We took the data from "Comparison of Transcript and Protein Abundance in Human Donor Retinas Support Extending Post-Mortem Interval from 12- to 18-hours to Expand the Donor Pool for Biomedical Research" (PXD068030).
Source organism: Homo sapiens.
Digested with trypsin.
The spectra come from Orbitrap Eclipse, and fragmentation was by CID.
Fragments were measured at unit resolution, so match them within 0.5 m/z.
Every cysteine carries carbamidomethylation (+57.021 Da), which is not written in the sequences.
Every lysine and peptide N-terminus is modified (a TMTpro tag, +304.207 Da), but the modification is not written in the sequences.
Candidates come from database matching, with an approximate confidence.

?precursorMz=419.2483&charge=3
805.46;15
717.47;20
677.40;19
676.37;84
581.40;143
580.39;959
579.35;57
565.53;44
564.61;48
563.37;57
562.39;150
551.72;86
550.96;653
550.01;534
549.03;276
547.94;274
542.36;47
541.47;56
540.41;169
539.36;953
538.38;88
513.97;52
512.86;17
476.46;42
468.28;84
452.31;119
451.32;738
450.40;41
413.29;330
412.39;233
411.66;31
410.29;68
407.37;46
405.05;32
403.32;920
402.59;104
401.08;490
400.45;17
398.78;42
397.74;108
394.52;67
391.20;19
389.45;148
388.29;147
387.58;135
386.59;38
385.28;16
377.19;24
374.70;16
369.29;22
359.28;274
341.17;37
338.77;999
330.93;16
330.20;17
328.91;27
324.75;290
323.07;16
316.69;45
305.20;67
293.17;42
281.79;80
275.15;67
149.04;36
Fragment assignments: 338.77 [y_4^2], 413.29 [p-H2O^3], 451.32 [y_1], 562.39 [b_3-H2O], 563.37 [b_3-H2O iso1], 580.39 [b_3], 581.40 [b_3 iso1], 676.37 [y_4], 677.40 [y_4 iso1], 805.46 [b_6]
Proposed sequence: M(+15.99)AGAGPK
Estimated probability: 0.35
Competing matches: M(+15.99)GPAGAK (prob. 0.10)